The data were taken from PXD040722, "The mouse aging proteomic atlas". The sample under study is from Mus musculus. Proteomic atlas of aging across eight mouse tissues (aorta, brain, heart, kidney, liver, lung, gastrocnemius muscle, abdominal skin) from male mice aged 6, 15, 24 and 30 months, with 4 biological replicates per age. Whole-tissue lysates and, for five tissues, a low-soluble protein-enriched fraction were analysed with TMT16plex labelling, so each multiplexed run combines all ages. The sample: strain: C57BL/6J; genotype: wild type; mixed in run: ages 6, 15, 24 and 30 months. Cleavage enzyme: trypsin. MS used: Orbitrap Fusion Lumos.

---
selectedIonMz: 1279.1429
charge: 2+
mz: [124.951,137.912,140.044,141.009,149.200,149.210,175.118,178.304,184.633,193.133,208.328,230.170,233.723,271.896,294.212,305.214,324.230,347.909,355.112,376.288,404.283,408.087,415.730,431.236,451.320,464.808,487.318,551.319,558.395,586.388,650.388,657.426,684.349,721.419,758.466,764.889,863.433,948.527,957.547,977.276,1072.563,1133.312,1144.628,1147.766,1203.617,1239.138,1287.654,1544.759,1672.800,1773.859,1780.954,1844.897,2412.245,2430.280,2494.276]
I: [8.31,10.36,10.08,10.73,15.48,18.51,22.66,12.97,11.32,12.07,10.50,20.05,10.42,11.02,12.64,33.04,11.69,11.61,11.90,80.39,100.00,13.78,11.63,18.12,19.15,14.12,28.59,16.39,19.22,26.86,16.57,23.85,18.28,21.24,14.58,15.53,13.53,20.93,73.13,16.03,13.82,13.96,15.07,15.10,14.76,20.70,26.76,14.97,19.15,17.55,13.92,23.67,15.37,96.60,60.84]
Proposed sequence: [TMTpro]-VM[Oxidation]VATQQEM[Oxidation]MDAQLTLQQR (probable); or [TMTpro]-VM[Oxidation]VATQQEMM[Oxidation]DAQLTLQQR (outside chance)
Modifications: a TMTpro tag on the N-terminus, oxidation on M2 and oxidation on M9 | Molecular formula: C99[13C]7H182N28[15N]2O36S3 | Monoisotopic mass: 2556.2671 Da | Mass error: +1.6 ppm | Explained intensity: 40% | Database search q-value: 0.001 | Protein: NADH dehydrogenase [ubiquinone] 1 beta subcomplex subunit 7 (Ndufb7, Q9CR61) | Position in protein: 38-56 | Taxon: Mus musculus | Observed mass: 2556.271 Da | Order not fixed by the main ion series: T5-M9, A12-L16
Peak assignments for the leading candidate:
- 175.12: y1
- 305.21: cleaved tag
- 376.29: a1
- 404.28: b1
- 431.24: y3
- 487.32: b2-CH4SO
- 551.32: b2
- 586.39: b3-CH4SO
- 650.39: b3
- 657.43: b4-CH4SO
- 721.42: b4
- 957.55: y8
- 1072.56: y9
- 1203.62: y10